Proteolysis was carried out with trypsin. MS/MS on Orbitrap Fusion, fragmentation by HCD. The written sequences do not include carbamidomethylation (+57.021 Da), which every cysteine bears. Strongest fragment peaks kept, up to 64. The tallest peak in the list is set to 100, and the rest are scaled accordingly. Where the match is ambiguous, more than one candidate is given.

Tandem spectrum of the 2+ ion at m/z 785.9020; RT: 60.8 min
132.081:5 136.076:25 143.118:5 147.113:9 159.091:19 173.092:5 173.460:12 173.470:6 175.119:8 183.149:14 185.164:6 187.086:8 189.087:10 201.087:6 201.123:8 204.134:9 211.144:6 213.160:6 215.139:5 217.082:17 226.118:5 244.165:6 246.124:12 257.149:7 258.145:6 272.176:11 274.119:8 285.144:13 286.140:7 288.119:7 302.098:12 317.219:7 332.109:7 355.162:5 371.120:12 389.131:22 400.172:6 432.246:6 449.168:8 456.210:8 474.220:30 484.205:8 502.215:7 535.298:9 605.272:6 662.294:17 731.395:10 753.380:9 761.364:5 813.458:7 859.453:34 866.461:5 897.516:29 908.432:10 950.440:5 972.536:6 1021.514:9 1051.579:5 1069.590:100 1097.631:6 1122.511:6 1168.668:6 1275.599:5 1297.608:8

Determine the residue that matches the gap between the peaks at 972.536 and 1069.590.
The distance between the peaks is 97.054, which fits the residue mass of proline (P), 97.053.

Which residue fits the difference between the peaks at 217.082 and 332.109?
The spacing of 115.027 matches aspartate (D), whose residue mass is 115.027.

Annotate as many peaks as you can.
147.113 is y(1) +K | 204.134 is y(2) +G | 317.219 is y(3) +L | 432.246 is y(4) +D | 731.395 is y(7) +GLE | 859.453 is y(9) +GA | 972.536 is y(10) +I | 1069.590 is y(11) +P | 535.298 is y(11)^2 | 217.082 is b(2) +SE | 332.109 is b(3) +D | 389.131 is b(4) +G | 502.215 is b(5) +L | 1051.579 is y(11)-H2O | 371.120 is b(4)-H2O | 484.205 is b(5)-H2O | 189.087 is a(2) | 474.220 is a(5) | 286.140 is int DGL | 302.098 is int EDG

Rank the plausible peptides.
SEDGLPIGAGLEDLGK (confidence 99%)

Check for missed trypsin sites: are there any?
None present.

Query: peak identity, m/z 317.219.
The signal at m/z 317.219 corresponds to y(3), namely the last 3 residues (LGK), charge 1+.

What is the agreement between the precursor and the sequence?
Referenced to the computed m/z of 785.9016, the error is +0.5 ppm.